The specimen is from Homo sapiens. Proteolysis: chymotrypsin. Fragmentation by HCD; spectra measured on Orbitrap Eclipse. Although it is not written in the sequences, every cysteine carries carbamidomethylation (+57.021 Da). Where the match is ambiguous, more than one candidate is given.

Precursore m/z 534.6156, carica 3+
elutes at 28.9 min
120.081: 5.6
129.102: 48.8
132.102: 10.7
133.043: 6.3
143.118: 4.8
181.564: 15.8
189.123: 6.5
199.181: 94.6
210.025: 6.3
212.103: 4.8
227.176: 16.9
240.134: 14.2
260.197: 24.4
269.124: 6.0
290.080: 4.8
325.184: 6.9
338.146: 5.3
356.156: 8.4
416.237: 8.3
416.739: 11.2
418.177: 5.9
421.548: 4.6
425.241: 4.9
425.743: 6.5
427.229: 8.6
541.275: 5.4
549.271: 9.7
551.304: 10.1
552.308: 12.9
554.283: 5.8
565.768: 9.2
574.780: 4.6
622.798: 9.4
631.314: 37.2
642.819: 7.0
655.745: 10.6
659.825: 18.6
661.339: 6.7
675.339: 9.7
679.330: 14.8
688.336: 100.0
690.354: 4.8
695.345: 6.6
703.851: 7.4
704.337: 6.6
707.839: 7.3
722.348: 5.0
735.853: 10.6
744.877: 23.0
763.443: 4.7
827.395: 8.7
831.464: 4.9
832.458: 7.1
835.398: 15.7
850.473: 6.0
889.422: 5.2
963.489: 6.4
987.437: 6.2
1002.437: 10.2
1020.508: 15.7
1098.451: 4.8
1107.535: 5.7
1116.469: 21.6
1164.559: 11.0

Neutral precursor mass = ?
From (m/z − 1.00728) × 3 we get 1600.825 Da.

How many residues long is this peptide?
Number of residues: 16.

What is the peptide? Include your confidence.
IIGGPGSGKGTQCEKL, probability 99%

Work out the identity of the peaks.
688.336 (y14++), 199.181 (a2), 631.314 (y12++), 260.197 (y2), 744.877 (y15++), 659.825 (y13++), 227.176 (b2), 1020.508 (y9), 835.398 (y7), 679.330 (y14-H2O++), 1164.559 (y11), 132.102 (y1), 549.271 (y4), 622.798 (y12-NH3++), 427.229 (internal-PGSGK), 963.489 (y8), 133.043 (Imm-C(cam)), 269.124 (internal-GGPG), 418.177 (internal-CEK), 290.080 (internal-CE), 212.103 (internal-GGP)

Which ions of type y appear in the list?
y1, y2, y4, y7, y8, y9, y11, y12, y13, y14 and y15.

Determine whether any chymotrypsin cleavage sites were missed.
None present.